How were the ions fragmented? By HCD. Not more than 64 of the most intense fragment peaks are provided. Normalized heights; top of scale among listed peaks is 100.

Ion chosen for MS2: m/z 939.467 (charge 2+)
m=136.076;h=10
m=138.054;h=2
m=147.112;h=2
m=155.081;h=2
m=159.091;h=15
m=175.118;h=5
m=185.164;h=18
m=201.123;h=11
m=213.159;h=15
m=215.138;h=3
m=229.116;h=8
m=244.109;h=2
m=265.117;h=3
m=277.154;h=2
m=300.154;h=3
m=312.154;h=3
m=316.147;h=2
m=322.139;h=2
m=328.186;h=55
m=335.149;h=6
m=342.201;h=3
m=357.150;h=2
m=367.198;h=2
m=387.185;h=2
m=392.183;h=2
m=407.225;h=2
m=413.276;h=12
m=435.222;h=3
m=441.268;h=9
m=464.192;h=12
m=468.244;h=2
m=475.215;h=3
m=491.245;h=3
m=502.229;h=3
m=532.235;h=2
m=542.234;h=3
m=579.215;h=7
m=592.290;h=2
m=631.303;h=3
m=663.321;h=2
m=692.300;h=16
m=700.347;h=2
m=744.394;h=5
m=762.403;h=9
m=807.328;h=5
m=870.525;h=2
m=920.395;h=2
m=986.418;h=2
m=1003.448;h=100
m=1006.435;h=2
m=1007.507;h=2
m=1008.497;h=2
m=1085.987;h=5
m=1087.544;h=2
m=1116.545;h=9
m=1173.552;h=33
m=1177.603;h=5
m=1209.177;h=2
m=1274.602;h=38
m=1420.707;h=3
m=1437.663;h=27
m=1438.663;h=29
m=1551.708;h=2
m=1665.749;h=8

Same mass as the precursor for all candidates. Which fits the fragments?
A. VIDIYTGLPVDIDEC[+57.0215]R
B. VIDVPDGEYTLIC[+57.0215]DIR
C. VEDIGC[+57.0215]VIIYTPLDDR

Option A: VIDIYTGLPVDIDEC[+57.0215]R. Matched b and y ions per candidate: 15 for A, 4 for B and 2 for C.

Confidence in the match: 99%
Assignments: 175.12 [y1] | 335.15 [y2] | 464.19 [y3] | 579.22 [y4] | 692.30 [y5] | 807.33 [y6] | 1003.45 [y8] | 502.23 [y8²⁺] | 1173.55 [y10] | 1274.60 [y11] | 1437.66 [y12] | 213.16 [b2] | 328.19 [b3] | 441.27 [b4] | 762.40 [b7] | 986.42 [y8-NH3] | 744.39 [b7-H2O] | 185.16 [a2] | 413.28 [a4] | 201.12 [ID-CO internal] | 229.12 [ID internal] | 265.12 [YT internal] | 277.15 [IY internal] | 312.15 [PVD internal] | 322.14 [YTG internal] | 342.20 [IDI internal] | 392.18 [DIY internal] | 435.22 [IYTG internal] | 136.08 [imm. Y] | 1438.66 [y12 M+1]